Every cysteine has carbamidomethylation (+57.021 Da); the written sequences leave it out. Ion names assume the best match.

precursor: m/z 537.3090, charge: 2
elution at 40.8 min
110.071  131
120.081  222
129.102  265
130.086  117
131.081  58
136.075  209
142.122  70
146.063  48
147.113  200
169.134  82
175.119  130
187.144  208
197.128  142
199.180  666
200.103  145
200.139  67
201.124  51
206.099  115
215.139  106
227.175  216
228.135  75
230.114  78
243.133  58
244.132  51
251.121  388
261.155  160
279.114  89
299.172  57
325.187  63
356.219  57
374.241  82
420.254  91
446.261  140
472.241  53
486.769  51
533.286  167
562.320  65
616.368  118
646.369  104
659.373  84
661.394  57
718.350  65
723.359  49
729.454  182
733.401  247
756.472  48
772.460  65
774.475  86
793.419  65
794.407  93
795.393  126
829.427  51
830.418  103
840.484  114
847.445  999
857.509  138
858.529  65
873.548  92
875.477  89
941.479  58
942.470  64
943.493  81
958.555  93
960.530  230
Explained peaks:
y1 +R	175.12
y4 +QVM	533.29
y5 +I	646.37
y6 +S	733.40
y7 +N	847.45
y8 +L	960.53
b2 +IL	227.18
y7-H2O	829.43
y7-NH3	830.42
y8-NH3	943.49
a2	199.18
Sequence: ILNSIQVMR
Probability correct: 99%
Modified residues: none | Formula: C46H84N14O13S | Error: -2.7 ppm | Bonds covered: 6 of 8 | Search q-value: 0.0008 | Measured neutral mass: 1072.603 Da

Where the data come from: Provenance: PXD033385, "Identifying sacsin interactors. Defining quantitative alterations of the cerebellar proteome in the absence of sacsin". Species in the dataset: Homo sapiens and Mus musculus. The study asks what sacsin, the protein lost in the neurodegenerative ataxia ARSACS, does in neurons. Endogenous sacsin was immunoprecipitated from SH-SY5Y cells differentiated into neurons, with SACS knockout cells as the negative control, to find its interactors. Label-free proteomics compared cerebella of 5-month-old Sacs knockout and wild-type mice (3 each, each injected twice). Sample details: strain: C57BL/6; material: cerebellum; genotype: wild type; extract: whole tissue lysate (8 M urea); method: Orbitrap Exploris 480. The proteins underwent trypsin digestion. The experiment used HCD for fragmentation.